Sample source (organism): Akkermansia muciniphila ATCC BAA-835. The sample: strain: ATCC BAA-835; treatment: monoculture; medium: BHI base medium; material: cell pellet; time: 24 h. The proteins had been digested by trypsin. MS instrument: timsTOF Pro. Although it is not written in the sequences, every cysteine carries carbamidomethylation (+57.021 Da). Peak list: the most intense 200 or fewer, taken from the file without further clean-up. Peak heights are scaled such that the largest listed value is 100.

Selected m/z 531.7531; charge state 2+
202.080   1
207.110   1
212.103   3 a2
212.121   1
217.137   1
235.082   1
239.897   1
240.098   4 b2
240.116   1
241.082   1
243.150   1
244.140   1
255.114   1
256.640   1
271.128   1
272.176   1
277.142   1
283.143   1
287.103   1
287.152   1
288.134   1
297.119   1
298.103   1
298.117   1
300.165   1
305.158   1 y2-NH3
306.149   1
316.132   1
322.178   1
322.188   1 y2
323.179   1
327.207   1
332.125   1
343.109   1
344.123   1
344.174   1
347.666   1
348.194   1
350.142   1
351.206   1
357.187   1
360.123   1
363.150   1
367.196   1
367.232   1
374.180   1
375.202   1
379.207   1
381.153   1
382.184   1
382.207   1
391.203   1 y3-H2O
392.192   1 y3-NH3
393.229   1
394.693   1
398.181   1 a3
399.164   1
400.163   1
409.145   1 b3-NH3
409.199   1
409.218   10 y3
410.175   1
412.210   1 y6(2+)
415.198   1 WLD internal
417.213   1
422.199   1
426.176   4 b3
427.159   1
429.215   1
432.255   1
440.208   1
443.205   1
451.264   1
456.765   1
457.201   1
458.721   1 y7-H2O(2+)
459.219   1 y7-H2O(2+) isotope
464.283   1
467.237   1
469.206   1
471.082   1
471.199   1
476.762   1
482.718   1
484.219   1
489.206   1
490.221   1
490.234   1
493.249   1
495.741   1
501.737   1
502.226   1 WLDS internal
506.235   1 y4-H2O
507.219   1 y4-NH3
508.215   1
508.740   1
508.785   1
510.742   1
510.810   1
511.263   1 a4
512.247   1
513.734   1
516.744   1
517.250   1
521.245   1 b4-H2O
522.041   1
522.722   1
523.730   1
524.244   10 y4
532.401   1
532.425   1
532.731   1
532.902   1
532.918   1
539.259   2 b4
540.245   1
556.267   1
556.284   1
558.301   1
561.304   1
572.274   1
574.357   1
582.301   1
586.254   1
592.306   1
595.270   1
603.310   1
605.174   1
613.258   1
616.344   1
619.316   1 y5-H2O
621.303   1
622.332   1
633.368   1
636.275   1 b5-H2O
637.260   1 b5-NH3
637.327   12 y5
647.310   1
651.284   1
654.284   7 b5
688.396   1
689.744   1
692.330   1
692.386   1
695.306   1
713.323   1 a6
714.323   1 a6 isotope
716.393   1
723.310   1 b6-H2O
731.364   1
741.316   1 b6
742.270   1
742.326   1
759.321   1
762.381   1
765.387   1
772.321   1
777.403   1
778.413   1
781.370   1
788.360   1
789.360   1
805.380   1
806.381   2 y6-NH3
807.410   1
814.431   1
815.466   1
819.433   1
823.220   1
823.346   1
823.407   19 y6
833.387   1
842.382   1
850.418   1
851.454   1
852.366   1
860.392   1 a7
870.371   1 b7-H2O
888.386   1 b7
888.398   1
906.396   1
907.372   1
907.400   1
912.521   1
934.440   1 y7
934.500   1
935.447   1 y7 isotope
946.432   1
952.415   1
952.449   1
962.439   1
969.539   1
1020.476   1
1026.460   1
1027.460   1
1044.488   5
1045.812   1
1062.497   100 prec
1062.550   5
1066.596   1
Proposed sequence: QE(-h2o)WLDSFR - leaning
Observed mass: 1061.492 Da